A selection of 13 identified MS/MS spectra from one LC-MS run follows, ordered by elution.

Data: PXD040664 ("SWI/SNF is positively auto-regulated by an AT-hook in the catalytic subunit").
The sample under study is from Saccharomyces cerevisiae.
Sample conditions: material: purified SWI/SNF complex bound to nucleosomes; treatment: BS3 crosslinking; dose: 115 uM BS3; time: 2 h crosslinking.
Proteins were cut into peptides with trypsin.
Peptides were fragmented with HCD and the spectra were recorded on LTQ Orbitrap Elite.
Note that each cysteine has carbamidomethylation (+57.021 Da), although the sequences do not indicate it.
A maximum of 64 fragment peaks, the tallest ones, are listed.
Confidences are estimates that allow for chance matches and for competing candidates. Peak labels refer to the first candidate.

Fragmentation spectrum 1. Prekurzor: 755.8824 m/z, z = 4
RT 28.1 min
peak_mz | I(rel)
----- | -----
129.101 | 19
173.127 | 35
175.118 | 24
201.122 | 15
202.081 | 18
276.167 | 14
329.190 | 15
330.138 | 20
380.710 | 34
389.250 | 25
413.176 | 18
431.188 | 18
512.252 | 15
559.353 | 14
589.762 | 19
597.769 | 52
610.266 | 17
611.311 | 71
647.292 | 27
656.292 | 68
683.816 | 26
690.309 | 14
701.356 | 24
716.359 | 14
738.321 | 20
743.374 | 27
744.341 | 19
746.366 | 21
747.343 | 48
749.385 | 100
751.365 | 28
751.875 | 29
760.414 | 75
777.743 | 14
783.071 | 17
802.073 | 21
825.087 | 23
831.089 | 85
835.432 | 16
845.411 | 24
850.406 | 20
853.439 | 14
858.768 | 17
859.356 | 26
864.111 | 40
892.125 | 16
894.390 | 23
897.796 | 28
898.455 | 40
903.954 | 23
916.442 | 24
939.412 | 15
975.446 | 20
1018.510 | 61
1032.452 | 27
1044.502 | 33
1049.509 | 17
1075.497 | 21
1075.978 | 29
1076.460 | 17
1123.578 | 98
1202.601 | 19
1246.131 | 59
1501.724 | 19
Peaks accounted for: 129.10 (y1-H2O), 201.12 (y2-NH3), 202.08 (b2), 330.14 (b3), 413.18 (b4-H2O), 431.19 (b4), 512.25 (b5-H2O), 656.29 (b7-H2O), 749.39 (y20 3+), 751.37 (p-H2O 4+), 783.07 (y21 3+), 802.07 (y22 3+), 831.09 (y23 3+), 853.44 (y15 2+), 864.11 (y24 3+), 897.80 (y25 3+), 903.95 (y16 2+), 1018.51 (y18 2+), 1123.58 (y20 2+), 1202.60 (y22 2+), 1246.13 (y23 2+)
Rank 1: NSQTVSGTPITQTESKKEENETISNVAK (highly likely)
PTMs: none | Monoisotopic mass: 3019.4946 Da | Precursor error: +2.0 ppm | Intensity explained: 42% | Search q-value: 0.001 | Protein match: Transcription regulatory protein SNF2 (SNF2, P22082) | Residues the ladder does not order: N1-S2, P9-I10, T11-Q12, E14-K28

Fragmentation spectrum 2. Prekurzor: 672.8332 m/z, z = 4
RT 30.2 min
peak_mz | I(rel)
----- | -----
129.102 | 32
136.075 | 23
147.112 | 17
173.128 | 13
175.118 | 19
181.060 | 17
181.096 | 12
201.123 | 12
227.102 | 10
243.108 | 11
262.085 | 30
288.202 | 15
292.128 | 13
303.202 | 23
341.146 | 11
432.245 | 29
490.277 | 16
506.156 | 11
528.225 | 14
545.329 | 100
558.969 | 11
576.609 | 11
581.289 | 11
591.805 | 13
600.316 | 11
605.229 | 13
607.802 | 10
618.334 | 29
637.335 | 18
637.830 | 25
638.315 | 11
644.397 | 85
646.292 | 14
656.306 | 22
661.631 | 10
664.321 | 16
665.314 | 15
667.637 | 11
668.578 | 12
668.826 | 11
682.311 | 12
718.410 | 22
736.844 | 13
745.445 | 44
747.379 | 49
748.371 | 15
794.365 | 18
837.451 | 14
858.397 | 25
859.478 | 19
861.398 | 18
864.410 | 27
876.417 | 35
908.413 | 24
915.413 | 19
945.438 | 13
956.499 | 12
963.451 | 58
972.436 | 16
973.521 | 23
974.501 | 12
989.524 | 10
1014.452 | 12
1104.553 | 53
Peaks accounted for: 129.10 (y1-H2O), 147.11 (y1), 173.13 (internal-TV-CO), 201.12 (internal-TV), 227.10 (internal-EP), 262.09 (b2), 303.20 (y3), 341.15 (internal-PEN), 432.25 (y4), 506.16 (b4), 545.33 (y5), 591.81 (y11-NH3 2+), 600.32 (y11 2+), 605.23 (b5), 644.40 (y6), 668.58 (p-NH3 4+), 668.83 (p-NH3 4+ isotope), 682.31 (b17 3+), 745.45 (y7), 858.40 (b14 2+), 859.48 (y8), 915.41 (b15 2+), 956.50 (y9-NH3), 972.44 (b16 2+), 973.52 (y9), 1014.45 (b17-NH3 2+)
Rank 1: NM[Oxidation]EDVKIQKEEEPENNTVIEGVK (almost certain)
PTMs: oxidation on M2 | Monoisotopic mass: 2687.2960 Da | Precursor error: +2.9 ppm | Intensity explained: 46% | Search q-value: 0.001 | Protein match: SWI/SNF complex subunit SWI3 (SWI3, P32591) | Residues the ladder does not order: N1-M2, E3-D4, K6-E12, P13-E14, G21-V22

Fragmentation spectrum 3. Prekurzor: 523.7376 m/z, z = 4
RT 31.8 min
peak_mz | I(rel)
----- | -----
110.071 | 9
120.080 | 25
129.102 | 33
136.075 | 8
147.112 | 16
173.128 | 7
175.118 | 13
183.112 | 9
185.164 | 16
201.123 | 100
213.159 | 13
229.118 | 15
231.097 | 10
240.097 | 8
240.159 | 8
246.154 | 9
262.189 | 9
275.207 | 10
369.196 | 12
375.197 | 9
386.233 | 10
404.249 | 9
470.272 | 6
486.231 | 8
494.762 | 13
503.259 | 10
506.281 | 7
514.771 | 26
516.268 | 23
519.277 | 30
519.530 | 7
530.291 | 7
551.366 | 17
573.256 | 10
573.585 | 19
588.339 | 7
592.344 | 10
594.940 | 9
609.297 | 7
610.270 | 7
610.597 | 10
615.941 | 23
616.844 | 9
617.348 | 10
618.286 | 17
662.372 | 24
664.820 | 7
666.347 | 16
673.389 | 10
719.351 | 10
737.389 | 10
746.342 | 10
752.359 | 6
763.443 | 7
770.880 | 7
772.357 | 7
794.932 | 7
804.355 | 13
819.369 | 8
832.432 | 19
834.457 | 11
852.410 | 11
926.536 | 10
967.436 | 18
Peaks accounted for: 110.07 (imm. H), 120.08 (imm. F), 129.10 (y1-H2O), 147.11 (y1), 201.12 (a2), 229.12 (b2), 275.21 (y2), 369.20 (y6 2+), 404.25 (y3), 519.28 (y4), 609.30 (y10 2+), 664.82 (y11-H2O 2+), 666.35 (y5), 737.39 (y6), 772.36 (y13-CH4SO 2+), 804.36 (y13 2+), 852.41 (y7), 967.44 (y8)
Rank 1: DLQQNM[Oxidation]EHIDDAFDEKK (almost certain)
PTMs: oxidation on M6 | Monoisotopic mass: 2090.9215 Da | Precursor error: -0.1 ppm | Intensity explained: 40% | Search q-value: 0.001 | Protein match: Bud site selection protein 4 (BUD4, P47136) | Residues the ladder does not order: D1-L2, N5-E7, H8-I9

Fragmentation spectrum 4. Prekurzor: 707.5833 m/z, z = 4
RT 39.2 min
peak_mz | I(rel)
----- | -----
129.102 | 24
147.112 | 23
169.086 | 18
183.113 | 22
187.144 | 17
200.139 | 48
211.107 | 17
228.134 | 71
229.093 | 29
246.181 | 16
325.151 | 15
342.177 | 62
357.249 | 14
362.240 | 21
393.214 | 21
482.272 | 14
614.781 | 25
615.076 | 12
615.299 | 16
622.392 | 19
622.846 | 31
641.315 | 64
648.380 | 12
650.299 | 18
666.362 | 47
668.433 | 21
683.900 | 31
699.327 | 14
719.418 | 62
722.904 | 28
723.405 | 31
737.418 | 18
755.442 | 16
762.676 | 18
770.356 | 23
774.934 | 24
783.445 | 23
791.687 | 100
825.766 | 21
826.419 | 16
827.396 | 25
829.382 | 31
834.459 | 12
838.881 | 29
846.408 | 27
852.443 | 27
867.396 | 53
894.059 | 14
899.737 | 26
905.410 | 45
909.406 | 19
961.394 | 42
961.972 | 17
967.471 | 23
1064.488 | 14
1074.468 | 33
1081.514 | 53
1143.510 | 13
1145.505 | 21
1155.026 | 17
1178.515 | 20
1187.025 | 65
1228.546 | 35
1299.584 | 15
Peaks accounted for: 129.10 (y1-H2O), 147.11 (y1), 200.14 (a2), 211.11 (b2-NH3), 228.13 (b2), 229.09 (internal-NN), 325.15 (b3-NH3), 342.18 (b3), 362.24 (y3), 614.78 (y10 2+), 622.39 (y5), 650.30 (y11 2+), 737.42 (y6), 762.68 (y20 3+), 791.69 (y21 3+), 829.38 (y22 3+), 852.44 (y7), 867.40 (y23 3+), 905.41 (y24 3+), 967.47 (y8), 1064.49 (y9-NH3), 1081.51 (y9), 1143.51 (y20 2+), 1155.03 (y21-CH4SO 2+), 1178.52 (y21-NH3 2+), 1187.03 (y21 2+), 1228.55 (y10), 1299.58 (y11)
Rank 1: INNISAEDRADTDLAM[Oxidation]NDDDFLSKK (almost certain)
PTMs: oxidation on M16 | Monoisotopic mass: 2826.2978 Da | Precursor error: +2.2 ppm | Intensity explained: 51% | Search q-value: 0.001 | Protein match: Transcription regulatory protein SNF2 (SNF2, P22082) | Residues the ladder does not order: A6-L14, F21-L22, S23-K24

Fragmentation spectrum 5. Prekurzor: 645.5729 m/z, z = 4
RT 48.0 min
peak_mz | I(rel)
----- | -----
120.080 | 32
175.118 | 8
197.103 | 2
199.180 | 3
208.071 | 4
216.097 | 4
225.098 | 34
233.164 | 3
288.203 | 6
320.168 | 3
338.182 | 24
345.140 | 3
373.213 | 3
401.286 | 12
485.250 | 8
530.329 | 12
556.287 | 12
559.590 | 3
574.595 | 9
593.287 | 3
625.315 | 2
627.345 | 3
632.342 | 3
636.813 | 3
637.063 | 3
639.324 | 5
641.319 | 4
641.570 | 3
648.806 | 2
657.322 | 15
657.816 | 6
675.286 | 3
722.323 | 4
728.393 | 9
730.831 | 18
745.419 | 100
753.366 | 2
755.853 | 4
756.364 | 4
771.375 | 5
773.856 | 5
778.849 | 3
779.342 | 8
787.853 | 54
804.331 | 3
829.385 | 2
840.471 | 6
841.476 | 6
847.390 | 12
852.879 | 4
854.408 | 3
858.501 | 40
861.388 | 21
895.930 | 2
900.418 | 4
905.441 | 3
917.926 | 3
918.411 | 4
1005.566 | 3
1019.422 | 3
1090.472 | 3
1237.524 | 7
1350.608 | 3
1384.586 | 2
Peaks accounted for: 120.08 (imm. F), 175.12 (y1), 197.10 (a2), 216.10 (internal-TN), 225.10 (b2), 288.20 (y2), 320.17 (b3-H2O), 338.18 (b3), 345.14 (internal-TNE), 373.21 (y6 2+), 401.29 (y3), 485.25 (b4), 530.33 (y4), 556.29 (b5), 574.60 (b14 3+), 593.29 (b10 2+), 625.32 (y10-NH3 2+), 627.35 (y5-NH3), 639.32 (b6-H2O), 641.32 (p-NH3 4+), 641.57 (p-NH3 4+ isotope), 648.81 (b11-NH3 2+), 722.32 (b12-NH3 2+), 728.39 (y6-NH3), 730.83 (b12 2+), 745.42 (y6), 753.37 (b7-H2O), 771.38 (b7), 778.85 (b13-H2O 2+), 779.34 (b13-NH3 2+), 787.85 (b13 2+), 841.48 (y7-NH3), 852.88 (b14-NH3 2+), 858.50 (y7), 861.39 (b14 2+), 900.42 (b8), 917.93 (b15 2+), 1005.57 (y8)
Rank 1: SHIFATNEERQM[Oxidation]NFLTNELIR (almost certain)
PTMs: oxidation on M12 | Monoisotopic mass: 2578.2598 Da | Precursor error: +1.0 ppm | Intensity explained: 81% | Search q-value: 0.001 | Protein match: SWI/SNF complex subunit SWI3 (SWI3, P32591) | Residues the ladder does not order: S1-H2, T6-N7, E9-R10, Q11-M12, T16-N17

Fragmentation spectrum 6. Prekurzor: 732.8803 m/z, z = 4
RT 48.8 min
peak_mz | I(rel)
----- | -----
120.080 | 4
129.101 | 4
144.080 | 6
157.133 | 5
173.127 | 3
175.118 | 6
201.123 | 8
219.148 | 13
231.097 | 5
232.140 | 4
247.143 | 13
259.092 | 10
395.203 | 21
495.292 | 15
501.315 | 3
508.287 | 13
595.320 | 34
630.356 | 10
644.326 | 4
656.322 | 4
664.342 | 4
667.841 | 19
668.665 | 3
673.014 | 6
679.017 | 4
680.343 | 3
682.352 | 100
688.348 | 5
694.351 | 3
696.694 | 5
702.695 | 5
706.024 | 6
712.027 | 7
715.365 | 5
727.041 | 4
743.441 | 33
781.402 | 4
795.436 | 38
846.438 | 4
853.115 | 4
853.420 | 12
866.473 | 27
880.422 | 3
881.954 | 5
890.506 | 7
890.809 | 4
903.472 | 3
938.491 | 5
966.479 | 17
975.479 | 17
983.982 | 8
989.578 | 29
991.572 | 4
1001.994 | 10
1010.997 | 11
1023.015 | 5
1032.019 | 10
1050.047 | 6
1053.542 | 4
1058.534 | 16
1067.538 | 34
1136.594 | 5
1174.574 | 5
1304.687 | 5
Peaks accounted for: 173.13 (internal-IS-CO), 175.12 (y1), 201.12 (internal-IS), 231.10 (a2), 259.09 (b2), 395.20 (y3), 508.29 (y4), 595.32 (y5), 664.34 (y6-H2O), 682.35 (y6), 688.35 (b18 3+), 712.03 (b19 3+), 795.44 (y7), 853.12 (y23 3+), 866.47 (y8), 890.81 (y24 3+), 966.48 (b17-H2O 2+), 975.48 (b17 2+), 1023.02 (b18-H2O 2+), 1032.02 (b18 2+), 1058.53 (b19-H2O 2+), 1067.54 (b19 2+)
Rank 1: EEISDQKPIEHIKEGSEIAISSLGYR (highly likely)
PTMs: none | Monoisotopic mass: 2927.4876 Da | Precursor error: +1.5 ppm | Intensity explained: 55% | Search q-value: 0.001 | Protein match: SWI/SNF complex subunit SWI3 (SWI3, P32591) | Residues the ladder does not order: S4-E17, G24-Y25

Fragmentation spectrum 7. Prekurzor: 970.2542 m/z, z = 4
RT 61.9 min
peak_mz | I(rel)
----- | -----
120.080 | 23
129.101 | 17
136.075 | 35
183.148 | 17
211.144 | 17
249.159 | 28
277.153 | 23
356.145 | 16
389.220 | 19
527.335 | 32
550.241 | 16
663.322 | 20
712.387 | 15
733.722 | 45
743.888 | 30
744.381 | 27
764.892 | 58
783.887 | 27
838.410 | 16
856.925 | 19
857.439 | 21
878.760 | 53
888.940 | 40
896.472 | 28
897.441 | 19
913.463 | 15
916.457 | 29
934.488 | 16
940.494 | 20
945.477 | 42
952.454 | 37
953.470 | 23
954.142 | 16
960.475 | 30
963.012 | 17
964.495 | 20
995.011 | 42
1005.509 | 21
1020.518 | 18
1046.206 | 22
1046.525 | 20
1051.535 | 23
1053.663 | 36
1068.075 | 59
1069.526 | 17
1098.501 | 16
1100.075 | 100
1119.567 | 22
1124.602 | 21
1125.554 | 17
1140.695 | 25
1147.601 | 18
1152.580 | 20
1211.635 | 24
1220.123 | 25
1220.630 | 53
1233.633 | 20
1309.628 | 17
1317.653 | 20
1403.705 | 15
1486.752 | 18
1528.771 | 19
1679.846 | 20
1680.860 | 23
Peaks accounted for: 136.08 (imm. Y), 249.16 (a2), 277.15 (b2), 356.15 (internal-PEE), 733.72 (y20 3+), 764.89 (y14 2+), 783.89 (b13 2+), 838.41 (y15 2+), 857.44 (y23 3+), 888.94 (b15 2+), 897.44 (b7), 945.48 (y17 2+), 960.48 (y8), 963.01 (y18-CH4SO 2+), 995.01 (y18 2+), 1051.54 (y19 2+), 1068.08 (y20-CH4SO 2+), 1100.08 (y20 2+), 1124.60 (b9), 1147.60 (y21-H2O 2+), 1211.64 (b10), 1528.77 (y14), 1679.85 (b14), 1680.86 (b14 isotope)
Rank 1: YLYDTQLKVSPEELPLVITM[Oxidation]PATNGKPDM[Oxidation]AILER (highly likely)
PTMs: oxidation on M20 and oxidation on M29 | Monoisotopic mass: 3876.9893 Da | Precursor error: -0.4 ppm | Intensity explained: 46% | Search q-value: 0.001 | Protein match: Actin-related protein 7 (ARP7, Q12406) | Residues the ladder does not order: Y1-L2, Y3-L7, K8-V9, I18-T19, P21-K26, P27-R34

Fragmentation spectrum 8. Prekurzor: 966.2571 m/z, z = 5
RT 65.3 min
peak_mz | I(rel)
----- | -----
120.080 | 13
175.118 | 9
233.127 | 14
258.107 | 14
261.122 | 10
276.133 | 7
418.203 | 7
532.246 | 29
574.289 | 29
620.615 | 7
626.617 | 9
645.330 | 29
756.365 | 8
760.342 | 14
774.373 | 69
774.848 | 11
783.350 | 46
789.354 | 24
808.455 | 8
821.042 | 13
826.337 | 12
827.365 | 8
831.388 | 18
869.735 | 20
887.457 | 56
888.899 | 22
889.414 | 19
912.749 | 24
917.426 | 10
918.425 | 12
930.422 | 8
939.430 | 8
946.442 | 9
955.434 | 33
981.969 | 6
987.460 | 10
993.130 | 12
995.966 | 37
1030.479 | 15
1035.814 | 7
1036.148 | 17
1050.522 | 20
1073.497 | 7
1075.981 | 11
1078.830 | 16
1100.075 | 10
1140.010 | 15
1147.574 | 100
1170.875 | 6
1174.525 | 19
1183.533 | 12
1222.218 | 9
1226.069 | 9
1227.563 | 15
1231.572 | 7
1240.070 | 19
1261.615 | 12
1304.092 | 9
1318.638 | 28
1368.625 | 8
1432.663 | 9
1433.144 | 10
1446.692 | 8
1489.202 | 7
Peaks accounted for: 120.08 (imm. F), 175.12 (y1), 233.13 (internal-PY-CO), 258.11 (internal-EQ), 261.12 (internal-PY), 276.13 (internal-FQ), 418.20 (y3), 532.25 (y4), 574.29 (y9 2+), 626.62 (b15 3+), 645.33 (y5), 756.37 (y6-H2O), 760.34 (b18 3+), 774.37 (y6), 774.85 (b12 2+), 789.35 (b19 3+), 826.34 (b6), 831.39 (b13 2+), 869.74 (b21 3+), 887.46 (y7), 888.90 (b14 2+), 912.75 (b22 3+), 917.43 (y15-NH3 2+), 930.42 (b15-H2O 2+), 939.43 (b15 2+), 955.43 (b23 3+), 987.46 (b16-NH3 2+), 993.13 (b24 3+), 995.97 (b16 2+), 1035.81 (b25 3+), 1036.15 (b25 3+ isotope), 1050.52 (y8), 1075.98 (b17 2+), 1078.83 (b26 3+), 1140.01 (b18 2+), 1147.57 (y9), 1174.53 (b19-H2O 2+), 1183.53 (b19 2+), 1227.56 (b30 3+), 1240.07 (b20 2+), 1261.62 (y10), 1304.09 (b21 2+), 1318.64 (y11), 1368.63 (b22 2+), 1446.69 (y12), 1489.20 (b24 2+)
Rank 1: DYRFEDATREQHIDTICQSIQEQIQEFQGNPYIELNQDR (almost certain)
PTMs: only the fixed ones | Monoisotopic mass: 4826.2267 Da | Precursor error: +4.6 ppm | Intensity explained: 81% | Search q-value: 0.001 | Protein match: SWI/SNF chromatin-remodeling complex subunit SNF5 (SNF5, P18480) | Residues the ladder does not order: D1-D6, A7-H12, Q37-D38

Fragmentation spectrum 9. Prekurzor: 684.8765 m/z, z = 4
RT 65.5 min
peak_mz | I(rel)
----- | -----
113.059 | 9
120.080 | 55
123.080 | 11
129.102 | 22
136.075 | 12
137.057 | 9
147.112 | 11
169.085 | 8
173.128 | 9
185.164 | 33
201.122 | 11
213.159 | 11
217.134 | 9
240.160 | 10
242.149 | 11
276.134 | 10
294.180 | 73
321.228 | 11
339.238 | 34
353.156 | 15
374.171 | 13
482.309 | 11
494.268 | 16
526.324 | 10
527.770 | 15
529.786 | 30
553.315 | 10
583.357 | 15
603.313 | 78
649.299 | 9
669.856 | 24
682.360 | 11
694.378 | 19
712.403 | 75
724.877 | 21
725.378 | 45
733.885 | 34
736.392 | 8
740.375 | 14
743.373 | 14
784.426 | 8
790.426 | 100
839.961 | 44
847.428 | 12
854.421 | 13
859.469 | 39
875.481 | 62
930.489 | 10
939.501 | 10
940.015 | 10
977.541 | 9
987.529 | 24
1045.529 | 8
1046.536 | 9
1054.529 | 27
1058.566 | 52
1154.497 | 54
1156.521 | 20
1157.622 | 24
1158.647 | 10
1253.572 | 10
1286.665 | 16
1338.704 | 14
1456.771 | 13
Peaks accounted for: 120.08 (imm. F), 173.13 (internal-SI-CO), 185.16 (internal-VI-CO), 201.12 (internal-SI), 213.16 (internal-VI), 217.13 (y3-NH3 2+), 242.15 (internal-IQ), 276.13 (internal-FQ), 321.23 (b3-H2O), 339.24 (b3), 374.17 (internal-PFE), 494.27 (b8 2+), 529.79 (b9 2+), 583.36 (b5), 649.30 (internal-PFEFQ), 669.86 (y11 2+), 694.38 (b6-H2O), 712.40 (b6), 724.88 (y12-H2O 2+), 725.38 (y12-NH3 2+), 733.89 (y12 2+), 790.43 (y13 2+), 839.96 (y14 2+), 859.47 (b7), 875.48 (y15 2+), 939.50 (y16 2+), 987.53 (b8), 1058.57 (b9), 1157.62 (b10), 1338.70 (y11)
Rank 1: KPIPFEFQAVIQKSINHPPDFKR (highly likely)
PTMs: none | Monoisotopic mass: 2735.4911 Da | Precursor error: -5.2 ppm | Intensity explained: 60% | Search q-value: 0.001 | Protein match: Transcription regulatory protein SNF2 (SNF2, P22082) | Residues the ladder does not order: K1-I3, P4-F5, K13-R23

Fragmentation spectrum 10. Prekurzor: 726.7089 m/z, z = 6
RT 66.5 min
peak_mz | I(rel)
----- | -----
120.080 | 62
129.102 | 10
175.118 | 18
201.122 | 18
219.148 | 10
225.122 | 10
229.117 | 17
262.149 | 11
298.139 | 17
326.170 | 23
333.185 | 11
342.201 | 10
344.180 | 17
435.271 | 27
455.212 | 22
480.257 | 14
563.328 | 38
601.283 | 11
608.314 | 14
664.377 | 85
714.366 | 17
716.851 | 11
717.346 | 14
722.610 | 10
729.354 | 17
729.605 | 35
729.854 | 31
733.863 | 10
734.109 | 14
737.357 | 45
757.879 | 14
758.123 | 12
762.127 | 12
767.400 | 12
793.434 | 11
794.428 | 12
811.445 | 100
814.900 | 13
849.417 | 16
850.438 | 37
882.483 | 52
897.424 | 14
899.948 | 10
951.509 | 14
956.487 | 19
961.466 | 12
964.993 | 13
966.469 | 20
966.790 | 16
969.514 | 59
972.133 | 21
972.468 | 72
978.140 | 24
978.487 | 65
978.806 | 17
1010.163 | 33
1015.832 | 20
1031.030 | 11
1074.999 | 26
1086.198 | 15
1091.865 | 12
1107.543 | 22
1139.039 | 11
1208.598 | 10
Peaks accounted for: 120.08 (imm. F), 175.12 (y1), 342.20 (internal-IID), 435.27 (y3), 563.33 (y4), 664.38 (y5), 793.43 (y6-H2O), 811.45 (y6), 882.48 (y7), 951.51 (y8-H2O), 969.51 (y8), 978.14 (b26 3+), 1015.83 (b27 3+), 1075.00 (b19-NH3 2+), 1091.87 (b29 3+), 1139.04 (b20-NH3 2+)
Rank 1: QDGSYTYHSTNKDNKAELIKPIQNGEIIDISAFTQFLR (highly likely)
PTMs: none | Monoisotopic mass: 4354.1870 Da | Precursor error: +5.2 ppm | Intensity explained: 39% | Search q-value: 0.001 | Protein match: Actin-like protein ARP9 (ARP9, Q05123) | Residues the ladder does not order: Q1-E26, I28-D29, F36-L37

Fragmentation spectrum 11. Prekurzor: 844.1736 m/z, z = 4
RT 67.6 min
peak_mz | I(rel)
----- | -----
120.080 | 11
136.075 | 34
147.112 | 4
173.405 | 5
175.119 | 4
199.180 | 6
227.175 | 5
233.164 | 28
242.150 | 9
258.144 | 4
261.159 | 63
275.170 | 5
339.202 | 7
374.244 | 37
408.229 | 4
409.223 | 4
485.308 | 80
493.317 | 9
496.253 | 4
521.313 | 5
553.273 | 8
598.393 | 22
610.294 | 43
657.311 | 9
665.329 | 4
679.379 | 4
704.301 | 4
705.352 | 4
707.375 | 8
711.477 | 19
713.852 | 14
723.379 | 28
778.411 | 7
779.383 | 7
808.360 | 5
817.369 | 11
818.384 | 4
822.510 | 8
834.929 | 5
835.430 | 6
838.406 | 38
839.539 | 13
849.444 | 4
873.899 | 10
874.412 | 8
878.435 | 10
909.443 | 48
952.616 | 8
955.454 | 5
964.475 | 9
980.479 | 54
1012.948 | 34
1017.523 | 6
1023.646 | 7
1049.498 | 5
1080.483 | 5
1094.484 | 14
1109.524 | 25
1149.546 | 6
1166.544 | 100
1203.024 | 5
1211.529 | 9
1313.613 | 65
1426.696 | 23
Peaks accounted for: 136.08 (imm. Y), 147.11 (y1), 199.18 (a2), 227.18 (b2), 258.14 (y2-NH3), 275.17 (y2), 339.20 (internal-PLQ), 485.31 (y4), 598.39 (y5), 711.48 (y6), 808.36 (b14-H2O 2+), 817.37 (b14 2+), 822.51 (y7-NH3), 839.54 (y7), 873.90 (b15 2+), 952.62 (y8), 1012.95 (b17 2+), 1023.65 (y9), 1094.48 (b18 2+), 1203.02 (b20-NH3 2+), 1211.53 (b20 2+)
Rank 1: LLNDECTESTRENALYDYYALQLLPLQK (highly likely)
PTMs: only the fixed ones | Monoisotopic mass: 3372.6548 Da | Precursor error: +3.1 ppm | Intensity explained: 29% | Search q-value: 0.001 | Protein match: Transcription regulatory protein SNF2 (SNF2, P22082) | Residues the ladder does not order: N3-A14, Y16-D17, P25-L26

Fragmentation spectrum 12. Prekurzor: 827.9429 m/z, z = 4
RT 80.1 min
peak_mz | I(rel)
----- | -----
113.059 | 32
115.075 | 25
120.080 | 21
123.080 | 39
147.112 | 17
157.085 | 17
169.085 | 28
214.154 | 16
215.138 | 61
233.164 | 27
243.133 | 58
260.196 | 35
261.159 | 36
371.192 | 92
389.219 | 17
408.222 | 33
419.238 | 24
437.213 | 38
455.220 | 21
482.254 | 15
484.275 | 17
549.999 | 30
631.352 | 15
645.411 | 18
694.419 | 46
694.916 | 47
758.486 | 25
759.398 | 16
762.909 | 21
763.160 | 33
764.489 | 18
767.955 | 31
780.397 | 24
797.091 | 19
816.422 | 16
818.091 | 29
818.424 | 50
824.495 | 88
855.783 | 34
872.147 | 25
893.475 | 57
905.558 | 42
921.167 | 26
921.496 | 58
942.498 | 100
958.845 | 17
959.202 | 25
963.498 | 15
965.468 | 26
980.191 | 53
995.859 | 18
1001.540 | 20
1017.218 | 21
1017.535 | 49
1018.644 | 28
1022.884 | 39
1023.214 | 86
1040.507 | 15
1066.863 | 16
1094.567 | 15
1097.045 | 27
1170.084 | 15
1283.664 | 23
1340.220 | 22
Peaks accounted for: 120.08 (imm. F), 147.11 (y1), 215.14 (a2), 243.13 (b2), 260.20 (y2), 371.19 (b3), 389.22 (internal-QLF), 484.28 (b4), 631.35 (b5), 780.40 (y19 3+), 818.09 (y20 3+), 818.42 (y7), 855.78 (y21 3+), 893.48 (y22 3+), 942.50 (y23 3+), 965.47 (y8), 980.19 (y24 3+), 1022.88 (y25 3+), 1023.21 (y25 3+ isotope), 1170.08 (y19 2+)
Rank 1: LEQLFLLIFPREDLDM[Oxidation]ILKM[Oxidation]DSLQDIK (highly likely)
PTMs: oxidation on M16 and oxidation on M20 | Monoisotopic mass: 3307.7448 Da | Precursor error: -0.7 ppm | Intensity explained: 41% | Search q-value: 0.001 | Protein match: Regulatory protein GAL4 (GAL4, P04386) | Residues the ladder does not order: L1-E2, F9-K19, D21-D25

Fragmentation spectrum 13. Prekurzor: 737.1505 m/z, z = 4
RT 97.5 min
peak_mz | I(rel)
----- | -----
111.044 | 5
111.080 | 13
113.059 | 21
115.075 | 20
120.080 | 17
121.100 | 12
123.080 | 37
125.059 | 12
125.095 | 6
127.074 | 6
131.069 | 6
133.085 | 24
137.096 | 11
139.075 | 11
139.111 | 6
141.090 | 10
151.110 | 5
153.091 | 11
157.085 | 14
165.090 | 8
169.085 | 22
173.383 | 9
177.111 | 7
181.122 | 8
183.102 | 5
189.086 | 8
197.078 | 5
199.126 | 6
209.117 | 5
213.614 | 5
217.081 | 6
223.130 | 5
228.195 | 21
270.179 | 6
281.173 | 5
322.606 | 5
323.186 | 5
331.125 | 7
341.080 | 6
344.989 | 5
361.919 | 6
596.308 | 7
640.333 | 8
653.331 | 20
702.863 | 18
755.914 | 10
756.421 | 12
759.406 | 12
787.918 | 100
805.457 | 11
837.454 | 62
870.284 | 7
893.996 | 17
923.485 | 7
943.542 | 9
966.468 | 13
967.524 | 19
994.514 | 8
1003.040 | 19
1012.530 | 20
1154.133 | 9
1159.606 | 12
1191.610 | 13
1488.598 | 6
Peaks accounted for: 120.08 (imm. F), 189.09 (a2), 217.08 (b2), 270.18 (internal-LVG), 331.13 (b3), 596.31 (y10 2+), 640.33 (b6), 653.33 (y11 2+), 702.86 (y12 2+), 755.91 (y14-CH4SO 2+), 756.42 (y14-CH4SO 2+ isotope), 759.41 (y13 2+), 787.92 (y14 2+), 805.46 (y15-CH4SO 2+), 837.45 (y15 2+), 894.00 (y16 2+), 923.49 (b9-H2O), 966.47 (y8), 967.52 (y17 2+), 994.51 (b10-H2O), 1003.04 (y18 2+), 1012.53 (b10), 1159.61 (b11), 1191.61 (y10)
Rank 1: SENPVLSTIAFLVGLVNPKTVQSM[Oxidation]TQR (almost certain)
PTMs: oxidation on M24 | Monoisotopic mass: 2944.5692 Da | Precursor error: +1.3 ppm | Intensity explained: 52% | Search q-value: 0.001 | Protein match: SWI/SNF complex subunit SWI3 (SWI3, P32591) | Residues the ladder does not order: S1-E2, P4-L6, S7-I9, P18-K19, T20-R27